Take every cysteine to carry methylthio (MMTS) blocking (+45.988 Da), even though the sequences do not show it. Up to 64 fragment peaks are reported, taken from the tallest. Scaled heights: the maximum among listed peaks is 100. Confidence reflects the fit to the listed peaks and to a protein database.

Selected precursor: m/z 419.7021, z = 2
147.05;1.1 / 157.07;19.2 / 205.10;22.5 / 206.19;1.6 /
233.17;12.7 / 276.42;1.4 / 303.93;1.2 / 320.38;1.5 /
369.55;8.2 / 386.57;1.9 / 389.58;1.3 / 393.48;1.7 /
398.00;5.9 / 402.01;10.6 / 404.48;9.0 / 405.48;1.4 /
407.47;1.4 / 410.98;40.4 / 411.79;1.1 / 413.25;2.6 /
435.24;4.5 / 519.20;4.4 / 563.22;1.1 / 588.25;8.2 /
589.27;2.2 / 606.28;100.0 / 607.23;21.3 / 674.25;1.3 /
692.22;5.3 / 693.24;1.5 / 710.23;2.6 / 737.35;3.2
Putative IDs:
1. TMSDKEK, probability 99%
Modifications: none
Chemical formula: C33H59N9O14S
Intensity explained: 80%
Bond coverage: 5 of 6
Protein's organism: Bemisia tabaci
Measured neutral mass: 837.390 Da
Order not fixed by the main ion series: K5-E6
Peak labels:
147.05;1.1 <?> / 157.07;19.2 <?> / 205.10;22.5 <a2> / 206.19;1.6 <?> /
233.17;12.7 <b2> / 276.42;1.4 <?> / 303.93;1.2 <?> / 320.38;1.5 <?> /
369.55;8.2 <y6++> / 386.57;1.9 <?> / 389.58;1.3 <?> / 393.48;1.7 <?> /
398.00;5.9 <?> / 402.01;10.6 <?> / 404.48;9.0 <y3> / 405.48;1.4 <y3 isotope> /
407.47;1.4 <?> / 410.98;40.4 <prec-H2O++> / 411.79;1.1 <?> / 413.25;2.6 <?> /
435.24;4.5 <b4> / 519.20;4.4 <y4> / 563.22;1.1 <?> / 588.25;8.2 <y5-H2O> /
589.27;2.2 <?> / 606.28;100.0 <y5> / 607.23;21.3 <y5 isotope> / 674.25;1.3 <?> /
692.22;5.3 <b6> / 693.24;1.5 <b6 isotope> / 710.23;2.6 <?> / 737.35;3.2 <y6>

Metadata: The sample was sourced from Bemisia tabaci. Recorded for this sample: material: whole adult insects; medium: cotton seedlings. The peptides result from digestion with trypsin. Mass spectrometer: LTQ Orbitrap Velos. The fragment scans are low resolution (about ±0.5 m/z).